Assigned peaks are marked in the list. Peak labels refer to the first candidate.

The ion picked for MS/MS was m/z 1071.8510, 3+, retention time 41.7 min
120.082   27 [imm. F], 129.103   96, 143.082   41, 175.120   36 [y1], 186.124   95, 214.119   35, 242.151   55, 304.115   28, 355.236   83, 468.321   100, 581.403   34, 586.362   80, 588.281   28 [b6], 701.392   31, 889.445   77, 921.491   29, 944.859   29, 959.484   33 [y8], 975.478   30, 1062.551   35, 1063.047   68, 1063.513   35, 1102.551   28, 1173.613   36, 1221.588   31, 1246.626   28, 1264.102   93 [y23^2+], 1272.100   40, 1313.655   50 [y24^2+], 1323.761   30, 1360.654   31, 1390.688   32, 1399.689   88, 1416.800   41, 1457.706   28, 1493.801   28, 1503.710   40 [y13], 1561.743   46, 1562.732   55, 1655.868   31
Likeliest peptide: TGQGMLVGNSSAFTFLVNAETEHNEYVAAR [60%]
Neutral mass: 3212.531 Da

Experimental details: The study covers Nitratidesulfovibrio vulgaris str. Hildenborough and Methanococcus maripaludis S2. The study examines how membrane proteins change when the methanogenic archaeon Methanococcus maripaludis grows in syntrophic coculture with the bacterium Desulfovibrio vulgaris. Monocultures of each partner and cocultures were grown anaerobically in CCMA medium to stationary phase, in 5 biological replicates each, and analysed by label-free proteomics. Recorded for this sample: material: whole cells; medium: CCMA medium, anaerobic, 37 °C; time: stationary phase. Protease for the digest: trypsin. For these measurements the instrument was Orbitrap Exploris 480 and fragmentation was done by HCD.